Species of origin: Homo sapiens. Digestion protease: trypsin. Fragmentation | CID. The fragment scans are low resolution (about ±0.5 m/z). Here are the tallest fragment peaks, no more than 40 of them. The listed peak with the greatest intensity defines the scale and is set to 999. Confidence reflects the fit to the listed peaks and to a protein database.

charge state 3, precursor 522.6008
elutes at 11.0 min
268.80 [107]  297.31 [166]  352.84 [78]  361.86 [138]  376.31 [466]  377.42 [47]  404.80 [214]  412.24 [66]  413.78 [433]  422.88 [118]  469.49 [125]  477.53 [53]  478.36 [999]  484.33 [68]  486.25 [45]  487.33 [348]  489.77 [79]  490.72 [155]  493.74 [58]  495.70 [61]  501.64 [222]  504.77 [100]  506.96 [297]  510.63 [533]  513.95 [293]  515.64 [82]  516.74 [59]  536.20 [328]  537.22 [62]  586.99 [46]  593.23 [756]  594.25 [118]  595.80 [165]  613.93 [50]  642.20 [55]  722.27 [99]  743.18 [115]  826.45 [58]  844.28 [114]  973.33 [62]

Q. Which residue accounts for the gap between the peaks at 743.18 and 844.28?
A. Delta = 101.10; match: threonine (T) (residue mass 101.05).

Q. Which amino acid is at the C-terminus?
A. Lysine, i.e. K.

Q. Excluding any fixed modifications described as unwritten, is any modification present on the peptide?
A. Yes, the peptide has a TMT 6/10/11-plex tag on the N-terminus, carbamidomethylation on C9 and a TMT 6/10/11-plex tag on K10.

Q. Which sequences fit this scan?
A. (tmt)-EPADTTEGC(cam)K(tmt)
ID confidence: very high, 99%

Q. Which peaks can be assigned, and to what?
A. 268.80 y2^2+ | 297.31 y3^2+ | 361.86 y4^2+ | 376.31 y1 | 377.42 y1 13C | 412.24 y5^2+ | 413.78 b6-H2O^2+ | 422.88 b6^2+ | 478.36 b7-H2O^2+ | 487.33 b7^2+ | 515.64 b8^2+ | 536.20 y2 | 537.22 y2 13C | 593.23 y3 | 594.25 y3 13C | 642.20 b4 | 722.27 y4 | 743.18 b5 | 844.28 b6 | 973.33 b7

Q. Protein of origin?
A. Capping protein-inhibiting regulator of actin dynamics (CRACD, Q6ZU35), residues 781 to 790.